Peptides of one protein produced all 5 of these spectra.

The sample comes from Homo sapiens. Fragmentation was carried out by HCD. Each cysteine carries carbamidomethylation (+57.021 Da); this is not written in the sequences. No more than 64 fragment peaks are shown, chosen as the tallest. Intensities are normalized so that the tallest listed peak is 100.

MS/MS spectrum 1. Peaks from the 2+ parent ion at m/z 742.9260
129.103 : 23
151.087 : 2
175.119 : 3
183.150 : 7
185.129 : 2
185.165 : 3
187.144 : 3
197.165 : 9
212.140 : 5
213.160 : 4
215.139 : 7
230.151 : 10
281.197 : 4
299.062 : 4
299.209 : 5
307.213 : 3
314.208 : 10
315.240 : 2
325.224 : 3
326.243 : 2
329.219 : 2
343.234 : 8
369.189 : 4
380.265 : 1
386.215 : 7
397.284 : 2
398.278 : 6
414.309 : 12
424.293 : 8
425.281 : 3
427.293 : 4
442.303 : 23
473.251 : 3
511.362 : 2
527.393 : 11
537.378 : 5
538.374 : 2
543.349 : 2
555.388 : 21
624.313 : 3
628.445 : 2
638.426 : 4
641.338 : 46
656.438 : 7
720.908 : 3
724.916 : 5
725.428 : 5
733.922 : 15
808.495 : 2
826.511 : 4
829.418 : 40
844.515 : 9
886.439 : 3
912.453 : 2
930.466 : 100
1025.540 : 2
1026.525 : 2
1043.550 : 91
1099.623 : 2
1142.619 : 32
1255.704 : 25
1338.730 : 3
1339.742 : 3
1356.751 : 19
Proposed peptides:
* KTLVITSTPASPNR - 99%
Explained peaks: y(1) = 175.119, int(LV-CO) = 185.165, int(TL-CO) = 187.144, b(2)-H2O = 212.140, int(LV) = 213.160, int(TL) = 215.139, b(2) = 230.151, int(TLV) = 314.208, a(3) = 315.240, b(3)-H2O = 325.224, int(LVI) = 326.243, b(3) = 343.234, y(3)-NH3 = 369.189, y(3) = 386.215, a(4) = 414.309, b(4)-H2O = 424.293, b(4)-NH3 = 425.281, int(TLVI) = 427.293, b(4) = 442.303, y(4) = 473.251, a(5) = 527.393, b(5)-H2O = 537.378, b(5) = 555.388, y(6)-NH3 = 624.313, a(6) = 628.445, b(6)-H2O = 638.426, y(6) = 641.338, b(6) = 656.438, p-H2O++ = 733.922, b(8)-H2O = 826.511, y(8) = 829.418, b(8) = 844.515, y(9)-H2O = 912.453, y(9) = 930.466, y(10)-H2O = 1025.540, y(10)-NH3 = 1026.525, y(10) = 1043.550, y(11) = 1142.619, y(12) = 1255.704, y(13)-H2O = 1338.730, y(13)-H2O M+1 = 1339.742, y(13) = 1356.751

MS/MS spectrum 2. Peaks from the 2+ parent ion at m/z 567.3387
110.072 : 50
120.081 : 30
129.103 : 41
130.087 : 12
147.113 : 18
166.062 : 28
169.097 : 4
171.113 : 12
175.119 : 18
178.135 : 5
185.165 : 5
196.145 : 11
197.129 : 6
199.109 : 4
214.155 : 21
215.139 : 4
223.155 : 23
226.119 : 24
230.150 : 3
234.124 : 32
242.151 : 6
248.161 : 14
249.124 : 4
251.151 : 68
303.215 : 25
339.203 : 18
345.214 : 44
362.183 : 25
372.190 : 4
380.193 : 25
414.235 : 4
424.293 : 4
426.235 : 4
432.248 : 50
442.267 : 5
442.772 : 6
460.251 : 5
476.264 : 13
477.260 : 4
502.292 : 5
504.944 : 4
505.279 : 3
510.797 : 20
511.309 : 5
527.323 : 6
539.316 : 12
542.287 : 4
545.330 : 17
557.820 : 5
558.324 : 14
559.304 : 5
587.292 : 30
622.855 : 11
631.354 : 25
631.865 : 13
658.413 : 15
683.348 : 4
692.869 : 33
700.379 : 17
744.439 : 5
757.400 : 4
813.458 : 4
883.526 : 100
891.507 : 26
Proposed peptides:
* LHPQLLSPTK - 99%
Explained peaks: imm H = 110.072, y(1)-H2O = 129.103, y(1)-NH3 = 130.087, y(1) = 147.113, int(PT-CO) = 171.113, int(PT) = 199.109, int(QL-CO) = 214.155, a(2) = 223.155, int(PQ) = 226.119, y(2)-H2O = 230.150, int(QL) = 242.151, y(2) = 248.161, b(2) = 251.151, int(PQL) = 339.203, y(3) = 345.214, y(4)-H2O = 414.235, y(4) = 432.248, y(8)++ = 442.267, y(8)++ M+1 = 442.772, b(4) = 476.264, y(9)++ = 510.797, y(5)-H2O = 527.323, int(PQLLS) = 539.316, y(5) = 545.330, y(6) = 658.413, y(8) = 883.526

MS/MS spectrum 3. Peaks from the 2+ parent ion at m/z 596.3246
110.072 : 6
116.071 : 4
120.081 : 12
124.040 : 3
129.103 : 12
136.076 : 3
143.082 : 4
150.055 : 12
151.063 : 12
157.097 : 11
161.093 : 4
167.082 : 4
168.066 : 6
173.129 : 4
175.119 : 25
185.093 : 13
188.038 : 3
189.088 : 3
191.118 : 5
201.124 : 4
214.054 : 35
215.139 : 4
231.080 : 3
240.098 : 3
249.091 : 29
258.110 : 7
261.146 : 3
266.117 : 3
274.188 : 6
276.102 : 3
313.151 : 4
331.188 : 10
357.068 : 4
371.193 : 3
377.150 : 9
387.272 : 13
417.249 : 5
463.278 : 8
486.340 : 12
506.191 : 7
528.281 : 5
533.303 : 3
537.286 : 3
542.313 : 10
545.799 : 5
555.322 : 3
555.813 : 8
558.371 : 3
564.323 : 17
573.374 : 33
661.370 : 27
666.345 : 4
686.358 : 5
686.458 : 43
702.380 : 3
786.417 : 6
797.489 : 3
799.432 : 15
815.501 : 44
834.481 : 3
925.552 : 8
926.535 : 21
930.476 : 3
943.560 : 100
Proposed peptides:
* TM[Oxidation]QELSVLVR - 99%
Explained peaks: int(LS-CO) = 173.129, y(1) = 175.119, b(2)-CH4SO = 185.093, int(LS) = 201.124, b(2)-H2O = 231.080, int(QE-H2O) = 240.098, b(2) = 249.091, int(QE) = 258.110, y(2) = 274.188, int(M[Oxidation]Q) = 276.102, b(3)-CH4SO = 313.151, int(QEL) = 371.193, b(3) = 377.150, y(3) = 387.272, y(8)-H2O++ = 463.278, y(4) = 486.340, b(4) = 506.191, y(9)-NH3++ = 537.286, y(9)++ = 545.799, p-CH4SO++ = 564.323, y(5) = 573.374, y(6) = 686.458, y(7)-H2O = 797.489, y(7) = 815.501, y(8)-H2O = 925.552, y(8)-NH3 = 926.535, y(8) = 943.560

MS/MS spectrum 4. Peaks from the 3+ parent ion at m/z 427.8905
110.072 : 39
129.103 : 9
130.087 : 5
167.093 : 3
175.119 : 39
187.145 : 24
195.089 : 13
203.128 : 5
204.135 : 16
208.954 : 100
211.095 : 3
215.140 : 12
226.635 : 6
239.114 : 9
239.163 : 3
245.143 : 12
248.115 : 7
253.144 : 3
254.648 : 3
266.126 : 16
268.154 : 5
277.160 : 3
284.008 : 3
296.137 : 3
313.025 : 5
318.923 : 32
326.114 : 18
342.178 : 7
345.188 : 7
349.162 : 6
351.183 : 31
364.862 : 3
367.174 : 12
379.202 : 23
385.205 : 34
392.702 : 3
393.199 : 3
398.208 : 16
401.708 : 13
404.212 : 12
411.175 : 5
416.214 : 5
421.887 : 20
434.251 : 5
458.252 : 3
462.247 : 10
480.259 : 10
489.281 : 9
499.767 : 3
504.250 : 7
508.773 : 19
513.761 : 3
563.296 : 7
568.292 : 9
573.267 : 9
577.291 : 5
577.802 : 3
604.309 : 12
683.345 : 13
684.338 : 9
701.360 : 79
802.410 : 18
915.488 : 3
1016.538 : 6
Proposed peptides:
* AGHTLTPDREGK - 99%
Explained peaks: imm H = 110.072, y(1)-H2O = 129.103, y(1)-NH3 = 130.087, y(3)++ = 167.093, int(TL-CO) = 187.145, int(GH) = 195.089, y(2) = 204.135, int(TL) = 215.140, int(HT) = 239.114, y(4)++ = 245.143, b(3)-H2O = 248.115, b(3) = 266.126, int(GHT) = 296.137, y(6)-H2O++ = 342.178, b(4)-H2O = 349.162, y(6)++ = 351.183, b(4) = 367.174, y(10)+++ = 385.205, y(7)-H2O++ = 392.702, y(7)-NH3++ = 393.199, y(7)++ = 401.708, y(11)+++ = 404.212, p-H2O+++ = 421.887, y(8)++ = 458.252, b(5)-H2O = 462.247, b(5) = 480.259, y(4) = 489.281, y(9)-H2O++ = 499.767, y(9)++ = 508.773, b(6)-H2O = 563.296, y(5) = 604.309, y(6)-H2O = 683.345, y(6)-NH3 = 684.338, y(6) = 701.360, y(7) = 802.410, y(8) = 915.488, y(9) = 1016.538

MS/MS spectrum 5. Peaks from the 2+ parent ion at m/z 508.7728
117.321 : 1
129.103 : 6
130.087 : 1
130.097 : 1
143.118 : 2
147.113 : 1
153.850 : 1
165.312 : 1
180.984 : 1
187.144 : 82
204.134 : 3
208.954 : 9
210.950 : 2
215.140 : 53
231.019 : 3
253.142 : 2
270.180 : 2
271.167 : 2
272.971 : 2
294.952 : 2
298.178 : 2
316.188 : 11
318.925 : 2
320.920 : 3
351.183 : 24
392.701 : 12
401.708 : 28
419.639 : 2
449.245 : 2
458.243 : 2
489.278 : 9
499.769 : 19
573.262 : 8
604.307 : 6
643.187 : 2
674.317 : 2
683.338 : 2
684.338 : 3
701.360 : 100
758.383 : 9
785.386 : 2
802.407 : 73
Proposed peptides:
* TLTPDREGK - 99%
Explained peaks: y(1)-H2O = 129.103, y(1)-NH3 = 130.087, y(1) = 147.113, a(2) = 187.144, y(2) = 204.134, b(2) = 215.140, b(3)-H2O = 298.178, b(3) = 316.188, y(6)++ = 351.183, y(7)-H2O++ = 392.701, y(7)++ = 401.708, y(8)-H2O++ = 449.245, y(4) = 489.278, p-H2O++ = 499.769, y(5) = 604.307, y(6)-NH3 = 684.338, y(6) = 701.360, y(7)-NH3 = 785.386, y(7) = 802.407

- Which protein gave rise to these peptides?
  Guanine nucleotide exchange factor for Rab-3A (RAB3IL1, Q8TBN0).

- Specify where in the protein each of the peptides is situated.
  KTLVITSTPASPNR (158-171), LHPQLLSPTK (173-182), AGHTLTPDREGK (207-218), TLTPDREGK (210-218), TMQELSVLVR (259-268).

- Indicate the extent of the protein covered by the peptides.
  46 of 382 residues covered (12%).